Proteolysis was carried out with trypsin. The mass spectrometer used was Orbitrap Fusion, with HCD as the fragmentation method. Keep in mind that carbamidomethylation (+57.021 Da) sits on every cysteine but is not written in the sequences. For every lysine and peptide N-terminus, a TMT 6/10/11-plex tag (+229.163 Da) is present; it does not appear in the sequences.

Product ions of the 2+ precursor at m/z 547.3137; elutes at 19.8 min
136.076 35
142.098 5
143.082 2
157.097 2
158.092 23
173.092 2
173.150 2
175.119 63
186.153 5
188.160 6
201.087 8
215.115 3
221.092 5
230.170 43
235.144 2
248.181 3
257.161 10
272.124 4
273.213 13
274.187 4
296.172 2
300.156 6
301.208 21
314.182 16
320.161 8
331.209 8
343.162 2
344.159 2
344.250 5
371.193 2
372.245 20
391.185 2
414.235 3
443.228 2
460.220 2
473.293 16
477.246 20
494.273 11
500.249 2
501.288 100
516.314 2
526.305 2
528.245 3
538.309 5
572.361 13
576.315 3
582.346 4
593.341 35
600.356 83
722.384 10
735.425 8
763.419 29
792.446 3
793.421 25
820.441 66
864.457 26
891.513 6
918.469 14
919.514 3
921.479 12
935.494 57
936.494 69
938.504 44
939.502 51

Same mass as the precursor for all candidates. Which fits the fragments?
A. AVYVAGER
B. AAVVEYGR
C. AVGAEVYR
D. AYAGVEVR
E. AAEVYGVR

Candidate E.

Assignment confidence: 99%
Interpreted peaks: 175.119 is y1; 274.187 is y2; 331.209 is y3; 494.273 is y4; 593.341 is y5; 722.384 is y6; 793.421 is y7; 301.208 is b1; 372.245 is b2; 501.288 is b3; 600.356 is b4; 763.419 is b5; 820.441 is b6; 919.514 is b7; 158.092 is y1-NH3; 257.161 is y2-NH3; 314.182 is y3-NH3; 477.246 is y4-NH3; 576.315 is y5-NH3; 582.346 is b4-H2O; 273.213 is a1; 344.250 is a2; 473.293 is a3; 572.361 is a4; 735.425 is a5; 792.446 is a6; 891.513 is a7; 538.309 is precursor-H2O++; 157.097 is internal GV; 173.092 is internal AE-CO; 201.087 is internal AE; 221.092 is internal YG; 300.156 is internal AEV; 320.161 is internal VYG; 136.076 is immonium Y; 230.170 is whole tag